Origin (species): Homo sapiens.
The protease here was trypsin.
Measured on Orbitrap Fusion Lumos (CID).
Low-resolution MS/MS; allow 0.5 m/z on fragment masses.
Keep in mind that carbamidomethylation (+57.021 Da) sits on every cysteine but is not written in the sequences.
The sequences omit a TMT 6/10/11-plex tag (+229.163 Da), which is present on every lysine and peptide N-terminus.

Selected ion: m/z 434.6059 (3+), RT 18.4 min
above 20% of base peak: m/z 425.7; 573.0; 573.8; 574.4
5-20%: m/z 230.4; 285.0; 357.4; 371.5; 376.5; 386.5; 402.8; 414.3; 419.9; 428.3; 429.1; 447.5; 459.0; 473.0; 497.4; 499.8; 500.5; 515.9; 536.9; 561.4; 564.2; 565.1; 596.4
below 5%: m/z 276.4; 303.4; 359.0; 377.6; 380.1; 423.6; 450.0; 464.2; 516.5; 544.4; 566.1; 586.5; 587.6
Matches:
#1 RQVQNAK: high
PTMs: only the fixed ones; Formula: C50[13C]8H102N16[15N]2O15; Calculated mass: 1300.7981 Da; Precursor error: -1.7 ppm; Share of listed intensity explained: 21%; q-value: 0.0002; Protein match: REST corepressor 3 (RCOR3, Q9P2K3); Position in protein: 254-260; Neutral mass: 1300.796 Da
Annotated peaks:
* 371.5 = b4++
* 376.5 = y1
* 377.6 = y1 isotope
* 386.5 = b1
* 428.3 = b5++
* 447.5 = y2
* 459.0 = y6++
* 497.4 = b2-NH3
* 561.4 = y3
* 596.4 = b3-NH3